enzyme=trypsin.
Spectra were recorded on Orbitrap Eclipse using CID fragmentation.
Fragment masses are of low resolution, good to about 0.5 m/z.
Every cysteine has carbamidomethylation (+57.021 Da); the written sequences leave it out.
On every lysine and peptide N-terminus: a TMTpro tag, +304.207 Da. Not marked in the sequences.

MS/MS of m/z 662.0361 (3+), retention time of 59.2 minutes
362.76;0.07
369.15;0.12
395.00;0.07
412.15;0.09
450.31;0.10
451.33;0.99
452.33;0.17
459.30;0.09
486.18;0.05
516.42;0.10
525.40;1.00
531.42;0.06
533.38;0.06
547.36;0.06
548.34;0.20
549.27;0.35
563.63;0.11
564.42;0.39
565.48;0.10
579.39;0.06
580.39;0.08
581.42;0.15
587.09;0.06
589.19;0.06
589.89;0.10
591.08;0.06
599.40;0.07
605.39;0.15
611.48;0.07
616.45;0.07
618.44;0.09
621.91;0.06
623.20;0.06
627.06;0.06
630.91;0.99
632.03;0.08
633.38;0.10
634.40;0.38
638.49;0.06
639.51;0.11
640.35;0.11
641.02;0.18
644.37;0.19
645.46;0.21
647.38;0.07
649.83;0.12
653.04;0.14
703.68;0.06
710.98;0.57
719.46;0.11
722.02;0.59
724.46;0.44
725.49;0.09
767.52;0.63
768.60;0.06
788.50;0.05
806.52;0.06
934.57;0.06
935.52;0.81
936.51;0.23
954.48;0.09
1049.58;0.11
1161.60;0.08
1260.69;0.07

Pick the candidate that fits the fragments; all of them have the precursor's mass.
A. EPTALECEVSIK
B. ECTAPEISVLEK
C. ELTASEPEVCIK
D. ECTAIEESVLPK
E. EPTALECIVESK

Selected: C, ELTASEPEVCIK. b and y ions that find a matching peak: 6 for A, 3 for B, 15 for C, 3 for D and 5 for E.

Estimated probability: 99%
Identified fragments:
y1 451.33
y2 564.42
y3 724.46
y3(2+) 362.76
y6 1049.58
y6(2+) 525.40
y7(2+) 589.89
y8(2+) 633.38
b6 935.52
b8 1161.60
b9 1260.69
b9(2+) 630.91
b10(2+) 710.98
b11(2+) 767.52
y5-H2O 934.57
b5-H2O 788.50
b6-H2O(2+) 459.30
b9-H2O(2+) 621.91
b4 or y10(2+) 719.46
y1 M+1 452.33
y2 M+1 565.48
y3 M+1 725.49
b6 M+1 936.51